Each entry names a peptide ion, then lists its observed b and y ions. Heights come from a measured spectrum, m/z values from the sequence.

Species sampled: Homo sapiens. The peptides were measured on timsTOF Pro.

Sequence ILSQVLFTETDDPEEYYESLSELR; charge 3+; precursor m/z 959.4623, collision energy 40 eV
417.246 53 y3
504.278 65 y4
541.334 53 b5
617.362 41 y5
654.419 73 b6
704.394 58 y6
801.487 62 b7
833.436 59 y7
996.500 100 y8
1031.577 60 b9
1038.450 78 y17(2+)

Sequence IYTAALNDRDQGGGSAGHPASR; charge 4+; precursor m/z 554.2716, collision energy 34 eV
277.155 40 b2
430.241 36 y4
567.300 28 y5
624.321 54 y6
676.824 44 y14(2+)
695.358 43 y7
734.338 38 y15(2+)
791.359 100 y16(2+)
839.412 42 y9
847.901 59 y17(2+)
883.420 32 y18(2+)
918.938 34 y19(2+)
953.455 21 y11
969.462 39 y20(2+)

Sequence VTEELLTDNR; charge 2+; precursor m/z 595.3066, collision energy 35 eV
289.162 100 y2
330.166 18 b3
404.189 37 y3
459.209 50 b4
505.237 60 y4
618.321 62 y5
685.377 36 b6
731.405 53 y6
860.447 93 y7
989.490 50 y8
1090.537 47 y9